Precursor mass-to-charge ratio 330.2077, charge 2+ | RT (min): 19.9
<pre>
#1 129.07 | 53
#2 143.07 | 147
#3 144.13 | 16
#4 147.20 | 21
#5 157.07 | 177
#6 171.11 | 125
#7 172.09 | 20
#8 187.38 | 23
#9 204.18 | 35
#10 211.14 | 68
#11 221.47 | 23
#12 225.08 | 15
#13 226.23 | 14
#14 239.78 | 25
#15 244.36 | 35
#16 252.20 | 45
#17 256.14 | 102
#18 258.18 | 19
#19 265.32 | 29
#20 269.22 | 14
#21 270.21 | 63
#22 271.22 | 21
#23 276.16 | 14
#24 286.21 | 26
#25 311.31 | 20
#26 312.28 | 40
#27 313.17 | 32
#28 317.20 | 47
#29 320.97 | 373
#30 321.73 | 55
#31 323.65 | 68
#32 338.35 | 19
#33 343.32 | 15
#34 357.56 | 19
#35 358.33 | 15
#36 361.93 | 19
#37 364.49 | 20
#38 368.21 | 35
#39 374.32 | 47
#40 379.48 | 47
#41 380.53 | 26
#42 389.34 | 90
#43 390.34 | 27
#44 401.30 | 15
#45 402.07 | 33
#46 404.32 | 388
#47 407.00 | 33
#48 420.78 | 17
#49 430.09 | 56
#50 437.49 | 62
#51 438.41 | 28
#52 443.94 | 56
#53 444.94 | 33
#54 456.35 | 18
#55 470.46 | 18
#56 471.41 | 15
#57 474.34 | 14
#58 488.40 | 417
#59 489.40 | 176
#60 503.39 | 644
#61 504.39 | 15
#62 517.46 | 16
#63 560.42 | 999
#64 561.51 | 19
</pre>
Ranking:
* VGVSLGK (almost certain, 98%)
Elemental formula: C29H54N8O9
Explained intensity: 54%
Bonds covered: 6 of 6
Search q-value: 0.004
Observed mass: 658.401 Da
Peaks accounted for: 560.42 [y6], 503.39 [y5], 404.32 [y4], 320.97 [precursor-H2O^2], 157.07 [b2], 256.14 [b3], 317.20 [y3], 204.18 [y2], 147.20 [y1], 561.51 [y6 M+1], 504.39 [y5 M+1]

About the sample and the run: Sample details: run type: fraction series; organism: Methanosaeta and Candidatus Velamenicoccus archaeovorus (enrichment culture); material: cells; medium: methanogenic medium with limonene as carbon source; fraction: gel slice 10. The peptides come from proteins digested with trypsin. Peptides were fragmented with CID and the spectra were recorded on LTQ Orbitrap Velos. Expect fragment mass errors of up to 0.5 m/z.